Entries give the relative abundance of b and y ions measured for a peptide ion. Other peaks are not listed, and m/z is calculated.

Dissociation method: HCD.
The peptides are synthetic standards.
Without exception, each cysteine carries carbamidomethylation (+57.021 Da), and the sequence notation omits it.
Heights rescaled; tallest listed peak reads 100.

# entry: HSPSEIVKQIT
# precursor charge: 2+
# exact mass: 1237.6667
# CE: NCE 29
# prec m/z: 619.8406
peak_mz	rel_int	ion
225.098	100	b2
503.769	27	b9²⁺
750.378	26	b7
560.311	25	b10²⁺
1014.583	24	y9
551.311	22	y10²⁺
878.473	18	b8
489.303	14	y4
651.310	14	b6
120.066	6	y1
538.226	6	b5
233.150	6	y2
361.208	6	y3
1101.615	4	y10
588.372	4	y5
507.795	3	y9²⁺
1006.532	2	b9
701.456	2	y6
439.740	1	b8²⁺
409.183	1	b4
917.530	1	y8
830.498	1	y7
375.693	1	b7²⁺

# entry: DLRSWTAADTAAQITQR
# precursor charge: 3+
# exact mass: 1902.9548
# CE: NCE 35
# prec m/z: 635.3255
peak_mz	rel_int	ion
716.405	100	y6
645.368	67	y5
517.309	66	y4
404.225	61	y3
830.416	46	b7
787.442	42	y7
175.119	41	y1
1016.480	40	b9
901.453	30	b8
759.378	24	b6
559.267	18	b10²⁺
888.490	17	y8
1003.517	17	y9
303.178	15	y2
658.331	15	b5
415.711	11	b7²⁺
451.230	9	b8²⁺
1117.527	8	b10
385.219	8	b3
760.379	7	y14²⁺
1188.564	7	b11
508.743	6	b9²⁺
1074.554	6	y10
1259.601	5	b12
380.193	5	b6²⁺
472.251	4	b4
1145.591	3	y11
1387.660	3	b13
229.118	3	b2
323.188	3	y5²⁺
573.299	2	y11²⁺

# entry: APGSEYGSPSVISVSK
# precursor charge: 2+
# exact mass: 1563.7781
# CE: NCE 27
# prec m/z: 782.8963
peak_mz	rel_int	ion
747.378	100	y15²⁺
1123.599	48	y11
816.483	45	y8
960.536	43	y10
420.245	38	y4
234.145	35	y2
442.193	28	b5
226.119	26	b3
1396.695	22	y14
147.113	20	y1
605.257	20	b6
1032.463	17	b11
533.329	17	y5
169.097	15	b2
1145.547	14	b12
749.310	13	b8
903.515	12	y9
313.151	12	b4
670.341	7	y13²⁺